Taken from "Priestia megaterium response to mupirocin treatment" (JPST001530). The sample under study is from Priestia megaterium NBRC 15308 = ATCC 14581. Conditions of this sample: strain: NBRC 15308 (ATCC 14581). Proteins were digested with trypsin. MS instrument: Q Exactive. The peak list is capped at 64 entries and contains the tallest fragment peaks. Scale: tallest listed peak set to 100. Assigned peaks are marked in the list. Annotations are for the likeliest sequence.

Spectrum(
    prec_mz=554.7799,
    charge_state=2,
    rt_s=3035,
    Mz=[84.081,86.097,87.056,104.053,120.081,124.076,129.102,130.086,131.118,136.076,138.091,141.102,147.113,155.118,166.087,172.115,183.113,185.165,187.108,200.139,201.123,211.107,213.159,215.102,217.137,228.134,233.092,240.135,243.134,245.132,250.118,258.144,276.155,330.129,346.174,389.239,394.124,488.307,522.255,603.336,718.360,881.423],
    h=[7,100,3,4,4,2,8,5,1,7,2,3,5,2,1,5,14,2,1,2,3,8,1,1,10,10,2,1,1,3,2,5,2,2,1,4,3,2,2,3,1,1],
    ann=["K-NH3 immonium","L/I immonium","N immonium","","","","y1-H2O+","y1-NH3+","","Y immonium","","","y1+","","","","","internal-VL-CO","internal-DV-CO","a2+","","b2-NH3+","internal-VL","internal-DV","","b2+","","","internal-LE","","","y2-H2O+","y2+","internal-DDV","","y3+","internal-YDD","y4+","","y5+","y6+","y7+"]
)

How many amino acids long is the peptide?
A total of 9 residues.

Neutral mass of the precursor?
First m/z − 1.00728, then × 2: 1107.545 Da.

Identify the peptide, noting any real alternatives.
INYDDVLEK [secure, 99%]

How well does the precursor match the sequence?
Against the calculated m/z of 554.7797, the error is +0.4 ppm.

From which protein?
Serine hydroxymethyltransferase (glyA, A0A0B6AKH7), residues 151 to 159.